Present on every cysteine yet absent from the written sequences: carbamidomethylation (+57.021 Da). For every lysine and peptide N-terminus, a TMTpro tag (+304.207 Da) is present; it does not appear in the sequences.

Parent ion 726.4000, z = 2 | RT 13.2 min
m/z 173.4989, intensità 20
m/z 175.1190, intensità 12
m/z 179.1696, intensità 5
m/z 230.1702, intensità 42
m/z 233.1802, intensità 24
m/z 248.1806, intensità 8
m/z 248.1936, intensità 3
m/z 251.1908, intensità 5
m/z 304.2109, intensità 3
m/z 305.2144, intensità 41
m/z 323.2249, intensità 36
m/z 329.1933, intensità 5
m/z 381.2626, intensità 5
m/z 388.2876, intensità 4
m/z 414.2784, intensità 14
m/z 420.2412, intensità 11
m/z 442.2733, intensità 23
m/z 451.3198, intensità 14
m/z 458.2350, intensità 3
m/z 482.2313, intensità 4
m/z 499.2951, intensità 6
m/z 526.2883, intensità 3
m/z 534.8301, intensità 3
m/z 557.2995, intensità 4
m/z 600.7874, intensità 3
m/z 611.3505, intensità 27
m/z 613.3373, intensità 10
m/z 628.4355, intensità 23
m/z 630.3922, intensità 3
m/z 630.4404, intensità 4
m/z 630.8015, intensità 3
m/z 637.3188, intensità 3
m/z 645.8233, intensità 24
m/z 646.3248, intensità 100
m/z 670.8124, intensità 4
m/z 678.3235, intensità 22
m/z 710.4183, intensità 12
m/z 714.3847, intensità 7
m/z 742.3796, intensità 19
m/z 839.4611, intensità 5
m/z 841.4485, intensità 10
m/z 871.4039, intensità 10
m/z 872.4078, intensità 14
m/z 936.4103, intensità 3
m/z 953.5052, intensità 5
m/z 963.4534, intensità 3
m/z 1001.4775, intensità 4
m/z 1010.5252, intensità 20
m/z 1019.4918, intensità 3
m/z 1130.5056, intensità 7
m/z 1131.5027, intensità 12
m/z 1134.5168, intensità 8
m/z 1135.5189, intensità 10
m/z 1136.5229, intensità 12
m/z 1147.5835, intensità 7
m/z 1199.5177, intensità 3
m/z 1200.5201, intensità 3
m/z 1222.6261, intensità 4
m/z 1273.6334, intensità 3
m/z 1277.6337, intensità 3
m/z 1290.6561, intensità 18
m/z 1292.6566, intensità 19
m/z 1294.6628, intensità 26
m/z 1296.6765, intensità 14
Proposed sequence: HGNEVCK, very strong
Modifications: only the fixed ones | Formula: C49[13C]14H104N14[15N]4O18S | Calculated monoisotopic mass: 1450.7848 Da | Precursor mass error: +0.5 ppm | Intensity explained: 28% | Measured neutral mass: 1450.785 Da | Order not fixed by the main ion series: none
Annotation: 305.21 = intact tag | 414.28 = a1 | 442.27 = b1 | 451.32 = y1 | 499.30 = b2 | 611.35 = y2 | 613.34 = b3 | 710.42 = y3 | 714.38 = a4 | 742.38 = b4 | 839.46 = y4 | 841.45 = b5 | 953.51 = y5 | 1001.48 = b6 | 1010.53 = y6

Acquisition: Sample from Rattus norvegicus. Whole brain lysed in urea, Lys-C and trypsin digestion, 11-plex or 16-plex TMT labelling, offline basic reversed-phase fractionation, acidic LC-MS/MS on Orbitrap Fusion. Conditions of this sample: material: whole brain. Proteins were proteolysed with trypsin. How were the spectra acquired? On Orbitrap Fusion, using HCD.